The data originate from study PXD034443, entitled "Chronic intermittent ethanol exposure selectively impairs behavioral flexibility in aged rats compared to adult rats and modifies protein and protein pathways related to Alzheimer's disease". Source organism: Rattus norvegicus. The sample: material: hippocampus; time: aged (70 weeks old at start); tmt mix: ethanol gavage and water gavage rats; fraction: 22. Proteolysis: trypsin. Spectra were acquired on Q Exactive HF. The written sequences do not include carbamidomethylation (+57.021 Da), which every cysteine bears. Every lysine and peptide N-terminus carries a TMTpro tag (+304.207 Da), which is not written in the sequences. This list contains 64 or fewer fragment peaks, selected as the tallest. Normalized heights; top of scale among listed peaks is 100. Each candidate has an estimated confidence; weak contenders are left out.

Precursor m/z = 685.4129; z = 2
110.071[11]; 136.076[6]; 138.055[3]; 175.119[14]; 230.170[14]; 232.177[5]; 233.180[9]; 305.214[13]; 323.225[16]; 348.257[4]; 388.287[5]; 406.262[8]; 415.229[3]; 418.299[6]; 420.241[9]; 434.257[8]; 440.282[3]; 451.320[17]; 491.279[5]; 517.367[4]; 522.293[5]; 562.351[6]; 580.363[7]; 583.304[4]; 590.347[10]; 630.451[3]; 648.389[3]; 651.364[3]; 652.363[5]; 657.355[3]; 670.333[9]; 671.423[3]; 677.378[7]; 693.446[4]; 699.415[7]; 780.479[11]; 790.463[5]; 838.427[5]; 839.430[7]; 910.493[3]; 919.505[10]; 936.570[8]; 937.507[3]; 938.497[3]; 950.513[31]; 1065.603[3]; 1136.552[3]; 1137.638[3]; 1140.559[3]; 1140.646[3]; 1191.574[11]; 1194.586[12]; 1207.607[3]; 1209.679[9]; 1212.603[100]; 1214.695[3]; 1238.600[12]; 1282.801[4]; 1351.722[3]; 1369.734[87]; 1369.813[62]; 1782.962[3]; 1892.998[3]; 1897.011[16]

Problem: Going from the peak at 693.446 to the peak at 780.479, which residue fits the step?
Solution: Observed difference: 87.033. Matching residue: serine (S). Residue mass: 87.032.

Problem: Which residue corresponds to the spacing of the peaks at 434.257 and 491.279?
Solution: For a gap of 57.022, the match is glycine (G), with residue mass 57.021.

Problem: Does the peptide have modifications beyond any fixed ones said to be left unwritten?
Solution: No, none to report.

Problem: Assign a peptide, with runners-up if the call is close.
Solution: EGVSLEK
Confidence: 0.99
Close rivals: none in contention

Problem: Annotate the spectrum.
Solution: cleaved tag at 305.214, a(1) at 406.262, b(1) at 434.257, y(1) at 451.320, b(2) at 491.279, a(3) at 562.351, y(2) at 580.363, b(3) at 590.347, b(4) at 677.378, y(3) at 693.446, y(4) at 780.479, b(5) at 790.463, b(6) at 919.505, y(6) at 936.570, precursor at 1369.813

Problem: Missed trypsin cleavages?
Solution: Zero missed sites.

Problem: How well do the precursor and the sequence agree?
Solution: theoretical_mz=685.4128; error=+0.2 ppm.

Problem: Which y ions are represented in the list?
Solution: y1, y2, y3, y4 and y6.